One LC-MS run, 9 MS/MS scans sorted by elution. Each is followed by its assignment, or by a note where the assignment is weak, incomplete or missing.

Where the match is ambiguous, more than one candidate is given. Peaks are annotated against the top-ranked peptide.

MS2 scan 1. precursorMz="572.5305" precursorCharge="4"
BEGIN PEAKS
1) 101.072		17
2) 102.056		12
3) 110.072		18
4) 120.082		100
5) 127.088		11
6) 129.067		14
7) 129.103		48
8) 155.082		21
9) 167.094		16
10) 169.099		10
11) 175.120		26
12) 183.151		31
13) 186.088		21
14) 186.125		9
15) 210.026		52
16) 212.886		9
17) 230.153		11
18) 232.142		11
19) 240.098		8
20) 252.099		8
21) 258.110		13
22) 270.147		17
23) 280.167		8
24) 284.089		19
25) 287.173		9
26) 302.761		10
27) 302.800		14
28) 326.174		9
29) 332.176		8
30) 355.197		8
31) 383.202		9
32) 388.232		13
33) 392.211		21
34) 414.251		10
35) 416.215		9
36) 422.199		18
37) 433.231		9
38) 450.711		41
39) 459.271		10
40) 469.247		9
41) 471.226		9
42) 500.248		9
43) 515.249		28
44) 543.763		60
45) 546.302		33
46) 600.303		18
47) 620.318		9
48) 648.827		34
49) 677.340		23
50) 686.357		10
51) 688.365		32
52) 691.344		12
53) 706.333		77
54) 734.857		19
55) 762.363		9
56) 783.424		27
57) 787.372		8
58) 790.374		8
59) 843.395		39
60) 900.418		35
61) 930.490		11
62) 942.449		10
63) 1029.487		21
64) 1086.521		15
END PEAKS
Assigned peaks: immonium Q at 101.072 | immonium E at 102.056 | immonium H at 110.072 | immonium F at 120.082 | internal GP-CO at 127.088 | internal AG at 129.067 | internal GP at 155.082 | y1 at 175.120 | internal GQ at 186.088 | b2 at 230.153 | y2 at 232.142 | internal EQ-H2O at 240.098 | internal EQ at 258.110 | internal GPIS at 355.197 | y4 at 388.232 | y8 2+ at 450.711 | y5 at 459.271 | b4-H2O at 469.247 | y9 2+ at 500.248 | y10 2+ at 543.763 | y6 at 546.302 | y11 2+ at 600.303 | y12 2+ at 648.827 | y13 2+ at 677.340 | b6 at 691.344 | y7 at 706.333 | y14 2+ at 734.857 | y15-NH3 2+ at 790.374 | y8 at 900.418 | y19 2+ at 1029.487 | y10 at 1086.521
Leading candidate: TKEQFGQDGPISVH(cam)C(cam)SAGVGR - more likely than not

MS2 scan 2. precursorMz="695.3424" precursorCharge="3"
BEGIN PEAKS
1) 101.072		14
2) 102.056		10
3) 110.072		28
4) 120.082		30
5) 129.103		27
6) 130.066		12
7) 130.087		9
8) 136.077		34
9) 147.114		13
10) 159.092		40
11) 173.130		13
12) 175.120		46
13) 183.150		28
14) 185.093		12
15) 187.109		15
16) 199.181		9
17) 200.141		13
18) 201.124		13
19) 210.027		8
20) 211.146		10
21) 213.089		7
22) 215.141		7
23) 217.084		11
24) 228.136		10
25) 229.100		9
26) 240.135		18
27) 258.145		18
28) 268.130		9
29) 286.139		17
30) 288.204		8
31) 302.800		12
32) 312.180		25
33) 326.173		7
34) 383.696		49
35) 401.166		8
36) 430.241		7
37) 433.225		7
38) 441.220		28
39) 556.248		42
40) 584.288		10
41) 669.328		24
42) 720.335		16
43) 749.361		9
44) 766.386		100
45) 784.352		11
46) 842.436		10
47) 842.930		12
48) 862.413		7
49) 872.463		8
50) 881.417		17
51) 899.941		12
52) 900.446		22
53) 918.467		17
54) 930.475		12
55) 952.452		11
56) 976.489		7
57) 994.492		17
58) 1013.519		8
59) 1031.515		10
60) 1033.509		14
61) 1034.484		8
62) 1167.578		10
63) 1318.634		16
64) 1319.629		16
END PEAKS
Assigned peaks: immonium E at 102.056 | immonium H at 110.072 | immonium Y at 136.077 | internal SL-CO at 173.130 | y1 at 175.120 | internal PL-CO at 183.150 | internal DP-CO at 185.093 | internal SL at 201.124 | internal PL at 211.146 | internal DP at 213.089 | internal LT at 215.141 | a3 at 258.145 | b3-H2O at 268.130 | b3 at 286.139 | y2 at 312.180 | internal DPI at 326.173 | y6 2+ at 383.696 | b4 at 401.166 | y3 at 441.220 | y4 at 556.248 | y5 at 669.328 | b6 at 720.335 | y6-NH3 at 749.361 | y6 at 766.386 | y14 2+ at 842.436 | y14 2+ 13C at 842.930 | y7 at 881.417 | y15 2+ at 899.941 | y15 2+ 13C at 900.446 | b8 at 930.475 | y8 at 952.452 | b9-H2O at 1013.519 | b9 at 1031.515 | b12 at 1318.634 | b12 13C at 1319.629
Leading candidate: (fo)-GSLDYRPLTTADPIDEHR - more likely than not

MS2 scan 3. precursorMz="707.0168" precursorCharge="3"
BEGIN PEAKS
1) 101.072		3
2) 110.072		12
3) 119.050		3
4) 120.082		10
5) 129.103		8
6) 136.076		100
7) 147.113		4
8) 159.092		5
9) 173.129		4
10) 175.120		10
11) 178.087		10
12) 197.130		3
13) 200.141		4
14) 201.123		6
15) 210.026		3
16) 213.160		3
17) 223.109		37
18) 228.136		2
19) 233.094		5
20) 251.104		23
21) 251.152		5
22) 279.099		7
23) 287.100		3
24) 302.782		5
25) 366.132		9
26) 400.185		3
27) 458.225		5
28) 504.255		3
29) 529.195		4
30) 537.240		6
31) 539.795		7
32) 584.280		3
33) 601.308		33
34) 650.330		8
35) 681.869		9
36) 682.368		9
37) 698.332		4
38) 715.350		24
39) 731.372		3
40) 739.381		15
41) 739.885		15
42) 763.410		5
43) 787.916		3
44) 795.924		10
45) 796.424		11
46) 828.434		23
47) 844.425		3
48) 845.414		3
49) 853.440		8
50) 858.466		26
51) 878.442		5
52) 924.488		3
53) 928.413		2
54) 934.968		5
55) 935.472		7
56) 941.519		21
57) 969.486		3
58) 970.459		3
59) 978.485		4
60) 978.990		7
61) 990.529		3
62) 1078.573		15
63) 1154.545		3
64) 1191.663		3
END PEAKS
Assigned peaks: immonium H at 110.072 | immonium Y at 136.076 | y1 at 175.120 | internal NL-CO at 200.141 | a2 at 223.109 | internal NL at 228.136 | b2-H2O at 233.094 | b2 at 251.104 | internal LH at 251.152 | internal YD at 279.099 | internal N(deam)GN at 287.100 | internal SYD at 366.132 | internal LN(deam)GN at 400.185 | y5 at 504.255 | b4 at 529.195 | y10 2+ at 539.795 | y6-NH3 at 584.280 | y6 at 601.308 | y13 2+ at 681.869 | y13 2+ 13C at 682.368 | y7 at 715.350 | y14 2+ at 739.381 | y14 2+ 13C at 739.885 | y15 2+ at 795.924 | y15 2+ 13C at 796.424 | y8 at 828.434 | y16-H2O 2+ at 844.425 | y16 2+ at 853.440 | y9-NH3 at 924.488 | y17 2+ at 934.968 | y17 2+ 13C at 935.472 | y9 at 941.519 | y18-H2O 2+ at 969.486 | y18 2+ at 978.485 | y18 2+ 13C at 978.990 | y10 at 1078.573 | y11 at 1191.663
Leading candidate: YSYDLN(deam)GNLHLLNPGNSAR - highly likely

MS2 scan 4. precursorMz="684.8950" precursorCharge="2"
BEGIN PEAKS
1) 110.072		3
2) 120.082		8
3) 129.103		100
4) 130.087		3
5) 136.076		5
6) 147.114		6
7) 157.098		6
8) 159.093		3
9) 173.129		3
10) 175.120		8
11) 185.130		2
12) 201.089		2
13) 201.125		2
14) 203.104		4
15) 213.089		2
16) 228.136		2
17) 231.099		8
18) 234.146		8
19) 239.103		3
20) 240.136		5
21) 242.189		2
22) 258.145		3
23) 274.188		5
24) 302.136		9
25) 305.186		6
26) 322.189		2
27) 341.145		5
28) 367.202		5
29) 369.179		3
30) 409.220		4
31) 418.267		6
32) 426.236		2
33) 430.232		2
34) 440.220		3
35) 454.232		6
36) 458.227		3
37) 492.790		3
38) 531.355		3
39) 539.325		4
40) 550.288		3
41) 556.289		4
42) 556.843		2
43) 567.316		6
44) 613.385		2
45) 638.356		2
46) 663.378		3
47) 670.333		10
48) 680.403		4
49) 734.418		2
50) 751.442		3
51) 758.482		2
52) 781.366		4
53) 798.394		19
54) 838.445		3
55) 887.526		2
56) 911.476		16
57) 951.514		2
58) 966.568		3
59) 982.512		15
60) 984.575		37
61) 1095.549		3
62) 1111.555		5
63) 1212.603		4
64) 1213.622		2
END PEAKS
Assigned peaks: -
Leading candidate: unknown

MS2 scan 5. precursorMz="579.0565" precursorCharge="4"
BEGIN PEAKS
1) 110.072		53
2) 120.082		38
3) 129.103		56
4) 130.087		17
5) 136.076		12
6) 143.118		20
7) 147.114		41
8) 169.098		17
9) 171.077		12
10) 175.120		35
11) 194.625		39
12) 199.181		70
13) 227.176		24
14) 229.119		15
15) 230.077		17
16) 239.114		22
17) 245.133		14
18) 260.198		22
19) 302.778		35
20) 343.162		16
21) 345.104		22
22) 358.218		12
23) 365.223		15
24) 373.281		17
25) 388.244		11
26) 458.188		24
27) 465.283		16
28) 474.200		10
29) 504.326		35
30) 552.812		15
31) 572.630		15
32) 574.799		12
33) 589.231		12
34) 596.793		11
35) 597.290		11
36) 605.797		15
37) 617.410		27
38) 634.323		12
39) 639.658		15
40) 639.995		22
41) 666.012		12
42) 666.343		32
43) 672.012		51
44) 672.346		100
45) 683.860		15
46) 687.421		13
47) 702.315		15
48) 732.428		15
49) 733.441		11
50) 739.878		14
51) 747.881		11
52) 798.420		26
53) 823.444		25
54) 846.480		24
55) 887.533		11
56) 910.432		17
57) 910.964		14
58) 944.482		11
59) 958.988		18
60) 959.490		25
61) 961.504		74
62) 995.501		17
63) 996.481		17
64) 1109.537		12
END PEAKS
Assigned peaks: immonium H at 110.072 | immonium F at 120.082 | y3 3+ at 130.087 | b2-NH3 at 169.098 | y1 at 175.120 | y3 2+ at 194.625 | y6 2+ at 365.223 | y3 at 388.244 | y9 2+ at 552.812 | y16 3+ at 639.658 | y16 3+ 13C at 639.995 | y17 3+ at 672.012 | y17 3+ 13C at 672.346 | y11 2+ at 683.860 | y12 2+ at 747.881 | y13 2+ at 798.420 | y16 2+ at 958.988 | y16 2+ 13C at 959.490
Leading candidate: KGLPPSHTQFDFVELLDGRR via the M+1 peak - less likely; alternatively KGLPPSHTQ(deam)FDFVELLDGRR - less likely
Either deamidation, or the instrument picked a heavier isotope.

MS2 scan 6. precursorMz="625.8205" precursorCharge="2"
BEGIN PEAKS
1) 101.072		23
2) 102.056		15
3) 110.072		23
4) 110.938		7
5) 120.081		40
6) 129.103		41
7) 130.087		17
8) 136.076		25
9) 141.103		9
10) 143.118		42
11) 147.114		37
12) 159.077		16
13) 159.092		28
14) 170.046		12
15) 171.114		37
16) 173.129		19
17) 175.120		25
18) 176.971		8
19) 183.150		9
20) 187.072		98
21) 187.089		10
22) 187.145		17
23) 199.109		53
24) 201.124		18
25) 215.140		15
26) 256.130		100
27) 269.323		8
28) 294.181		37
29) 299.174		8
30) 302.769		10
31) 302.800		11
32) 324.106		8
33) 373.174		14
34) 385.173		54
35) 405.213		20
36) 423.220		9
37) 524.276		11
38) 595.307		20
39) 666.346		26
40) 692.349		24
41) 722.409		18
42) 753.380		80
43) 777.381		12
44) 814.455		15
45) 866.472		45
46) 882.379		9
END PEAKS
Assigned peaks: immonium E at 102.056 | immonium F at 120.081 | y1-H2O at 129.103 | y1-NH3 at 130.087 | y1 at 147.114 | internal SA at 159.077 | a2 at 171.114 | internal IS-CO at 173.129 | internal GE at 187.072 | b2 at 199.109 | internal IS at 201.124 | b3 at 256.130 | y2 at 294.181 | internal AATE at 373.174 | b4 at 385.173 | y3-H2O at 405.213 | y3 at 423.220 | y4 at 524.276 | y5 at 595.307 | y6 at 666.346 | y7 at 753.380 | y8 at 866.472
Leading candidate: (fo)-GLGEISAATEFK - highly likely

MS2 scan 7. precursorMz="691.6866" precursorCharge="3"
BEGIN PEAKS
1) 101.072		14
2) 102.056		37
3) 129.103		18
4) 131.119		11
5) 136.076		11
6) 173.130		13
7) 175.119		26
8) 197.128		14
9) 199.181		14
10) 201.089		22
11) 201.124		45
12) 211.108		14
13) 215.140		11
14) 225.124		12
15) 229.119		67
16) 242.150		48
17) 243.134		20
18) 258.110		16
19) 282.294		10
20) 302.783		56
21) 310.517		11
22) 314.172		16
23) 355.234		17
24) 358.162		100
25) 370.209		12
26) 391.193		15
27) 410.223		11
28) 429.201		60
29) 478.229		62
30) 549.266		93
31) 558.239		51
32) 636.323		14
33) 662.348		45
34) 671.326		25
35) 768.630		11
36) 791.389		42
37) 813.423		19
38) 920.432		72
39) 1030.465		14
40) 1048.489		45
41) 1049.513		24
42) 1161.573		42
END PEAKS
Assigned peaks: immonium Q at 101.072 | immonium E at 102.056 | y1 at 175.119 | internal EA at 201.089 | a2 at 201.124 | b2-H2O at 211.108 | internal LE-CO at 215.140 | internal LE-H2O at 225.124 | b2 at 229.119 | internal LQ at 242.150 | internal LE at 243.134 | internal QE at 258.110 | internal LEA at 314.172 | internal ILQ at 355.234 | b3 at 358.162 | internal QLQ at 370.209 | y3 at 391.193 | b4 at 429.201 | y4 at 478.229 | y5 at 549.266 | b5 at 558.239 | y11-H2O 2+ at 636.323 | y6 at 662.348 | b6 at 671.326 | y7 at 791.389 | y8 at 920.432 | y9-H2O at 1030.465 | y9 at 1048.489 | y10 at 1161.573
Leading candidate: (fo)-SLEAEILQLQEELASSER - highly likely

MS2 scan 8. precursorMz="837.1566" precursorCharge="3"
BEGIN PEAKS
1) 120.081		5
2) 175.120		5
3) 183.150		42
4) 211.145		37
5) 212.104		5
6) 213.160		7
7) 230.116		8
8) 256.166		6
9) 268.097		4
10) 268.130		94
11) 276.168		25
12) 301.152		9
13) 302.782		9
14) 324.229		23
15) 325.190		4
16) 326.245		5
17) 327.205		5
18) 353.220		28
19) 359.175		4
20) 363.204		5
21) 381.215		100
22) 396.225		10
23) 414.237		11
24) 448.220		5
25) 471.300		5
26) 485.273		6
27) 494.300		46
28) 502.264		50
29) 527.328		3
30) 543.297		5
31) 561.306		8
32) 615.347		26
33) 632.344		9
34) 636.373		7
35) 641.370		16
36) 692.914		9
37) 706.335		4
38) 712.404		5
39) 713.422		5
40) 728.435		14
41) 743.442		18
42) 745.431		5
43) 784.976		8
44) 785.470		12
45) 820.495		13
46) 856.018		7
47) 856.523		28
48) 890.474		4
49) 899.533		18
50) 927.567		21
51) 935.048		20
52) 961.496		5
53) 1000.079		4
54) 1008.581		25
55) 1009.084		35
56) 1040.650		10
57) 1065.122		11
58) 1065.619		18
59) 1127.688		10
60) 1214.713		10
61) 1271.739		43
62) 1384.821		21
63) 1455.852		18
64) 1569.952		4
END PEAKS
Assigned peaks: immonium F at 120.081 | y1 at 175.120 | internal PI-CO at 183.150 | internal PI at 211.145 | internal ASA-H2O at 212.104 | internal ASA at 230.116 | internal AAL at 256.166 | b3 at 268.130 | y2 at 276.168 | internal ASAA at 301.152 | internal PIL at 324.229 | internal AALA at 327.205 | a4 at 353.220 | b4-H2O at 363.204 | b4 at 381.215 | internal PILF at 471.300 | b5 at 494.300 | y4 at 502.264 | y5 at 615.347 | y12 2+ at 636.373 | b6 at 641.370 | y13 2+ at 692.914 | b7 at 712.404 | y14 2+ at 728.435 | y6 at 743.442 | y15 2+ at 784.976 | y16 2+ at 820.495 | y17 2+ at 856.018 | y7 at 856.523 | y18 2+ at 899.533 | y8 at 927.567 | y19 2+ at 935.048 | y20 2+ at 1008.581 | y20 2+ 13C at 1009.084 | y9 at 1040.650 | y21 2+ at 1065.122 | y21 2+ 13C at 1065.619 | y10 at 1127.688 | y11 at 1214.713 | y12 at 1271.739 | y13 at 1384.821 | y14 at 1455.852
Leading candidate: (fo)-AAPILFASAALALGSSLALKLPETR - highly likely

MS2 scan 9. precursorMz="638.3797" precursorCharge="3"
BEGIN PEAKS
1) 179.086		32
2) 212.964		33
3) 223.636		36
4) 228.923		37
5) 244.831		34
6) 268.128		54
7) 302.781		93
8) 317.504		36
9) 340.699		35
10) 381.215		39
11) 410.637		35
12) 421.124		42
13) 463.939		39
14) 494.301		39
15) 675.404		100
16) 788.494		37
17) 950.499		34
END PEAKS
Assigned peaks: b3 at 268.128 | b4 at 381.215 | b5 at 494.301 | y7 at 675.404 | y8 at 788.494
Leading candidate: (fo)-AAPILFASAALALGSSLALK - about even

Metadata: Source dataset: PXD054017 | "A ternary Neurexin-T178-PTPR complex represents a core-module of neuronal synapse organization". The study covers Mus musculus and Rattus norvegicus. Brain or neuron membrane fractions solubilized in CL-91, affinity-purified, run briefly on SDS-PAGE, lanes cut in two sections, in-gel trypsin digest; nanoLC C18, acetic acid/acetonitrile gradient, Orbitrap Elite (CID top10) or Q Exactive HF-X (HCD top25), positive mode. Digestion protease: trypsin. Fragmented by HCD.